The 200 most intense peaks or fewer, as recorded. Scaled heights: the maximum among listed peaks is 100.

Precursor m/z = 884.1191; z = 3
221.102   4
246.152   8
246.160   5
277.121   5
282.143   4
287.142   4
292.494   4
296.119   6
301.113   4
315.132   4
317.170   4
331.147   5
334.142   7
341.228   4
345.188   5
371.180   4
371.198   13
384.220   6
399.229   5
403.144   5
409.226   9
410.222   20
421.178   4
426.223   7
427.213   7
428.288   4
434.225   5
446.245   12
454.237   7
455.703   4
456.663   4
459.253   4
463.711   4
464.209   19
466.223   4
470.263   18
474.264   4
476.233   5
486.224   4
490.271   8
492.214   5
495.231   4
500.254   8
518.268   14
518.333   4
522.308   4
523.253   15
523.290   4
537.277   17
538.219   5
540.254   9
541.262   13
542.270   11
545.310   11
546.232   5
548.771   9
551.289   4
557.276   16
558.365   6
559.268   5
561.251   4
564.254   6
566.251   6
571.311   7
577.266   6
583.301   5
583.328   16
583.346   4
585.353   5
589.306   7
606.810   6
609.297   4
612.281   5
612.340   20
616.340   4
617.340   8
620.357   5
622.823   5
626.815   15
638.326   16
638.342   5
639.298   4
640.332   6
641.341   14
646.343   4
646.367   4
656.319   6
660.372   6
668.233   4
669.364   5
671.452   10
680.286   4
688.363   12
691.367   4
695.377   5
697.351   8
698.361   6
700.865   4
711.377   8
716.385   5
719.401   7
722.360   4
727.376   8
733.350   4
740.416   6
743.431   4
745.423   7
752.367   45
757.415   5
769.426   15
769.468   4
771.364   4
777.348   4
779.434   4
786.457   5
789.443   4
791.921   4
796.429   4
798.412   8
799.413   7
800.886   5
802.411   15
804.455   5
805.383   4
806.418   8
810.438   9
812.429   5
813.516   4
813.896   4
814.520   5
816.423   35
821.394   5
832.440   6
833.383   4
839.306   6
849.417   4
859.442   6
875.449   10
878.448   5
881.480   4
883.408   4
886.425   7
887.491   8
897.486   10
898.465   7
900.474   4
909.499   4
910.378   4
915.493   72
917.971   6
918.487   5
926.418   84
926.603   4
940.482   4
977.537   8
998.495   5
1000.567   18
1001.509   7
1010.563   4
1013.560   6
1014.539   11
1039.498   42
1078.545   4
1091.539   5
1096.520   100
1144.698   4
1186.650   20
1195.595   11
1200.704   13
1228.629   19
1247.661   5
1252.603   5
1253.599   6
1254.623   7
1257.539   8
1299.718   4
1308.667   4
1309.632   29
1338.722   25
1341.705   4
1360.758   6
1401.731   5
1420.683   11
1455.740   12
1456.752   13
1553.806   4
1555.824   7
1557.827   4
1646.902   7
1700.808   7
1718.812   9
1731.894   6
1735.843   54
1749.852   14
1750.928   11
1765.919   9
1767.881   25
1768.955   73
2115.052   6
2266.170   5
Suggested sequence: ELGAFGLQVPSELGGVGLC[Propionamide]NTQYAR [confident, 99%]
Mods: propionamide on C19; Elemental formula: C116H184N32O37S; Theoretical neutral mass: 2649.3221 Da; Bonds covered: 17 of 24; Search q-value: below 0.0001; From protein: Very long-chain specific acyl-CoA dehydrogenase, mitochondrial (ACADVL, P49748); Protein positions: 138-162; Protein's organism: Homo sapiens
Peak labels:
246.152 → y2
282.143 → b3-H2O
371.198 → b4
409.226 → y3
463.711 → y7++
500.254 → b5-H2O
518.268 → b5
537.277 → y4
540.254 → y9-NH3++
541.262 → internal PSELGG
548.771 → y9++
557.276 → b6-H2O
626.815 → y11++
638.326 → y5
660.372 → a7
688.363 → b7
752.367 → y6
798.412 → b8-H2O
799.413 → b8-H2O 13C
816.423 → b8
878.448 → prec-NH3+++
897.486 → b9-H2O
898.465 → b9-NH3
915.493 → b9
917.971 → y17++
926.418 → y7
1039.498 → y8
1096.520 → y9
1195.595 → y10
1228.629 → b12
1252.603 → y11
1253.599 → y11 13C
1309.632 → y12
1341.705 → b13
1455.740 → b15
1456.752 → b15 13C
1718.812 → y16-NH3
1735.843 → y16
2115.052 → y20-H2O

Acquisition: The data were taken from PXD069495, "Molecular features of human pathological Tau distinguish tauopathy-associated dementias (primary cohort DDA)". Species sampled: Homo sapiens. Recorded for this sample: material: cerebral cortex; clinical group: Alzheimer disease; extract: sarkosyl-insoluble fraction. The peptides come from proteins digested with trypsin. Tandem mass spectra were obtained on timsTOF Pro.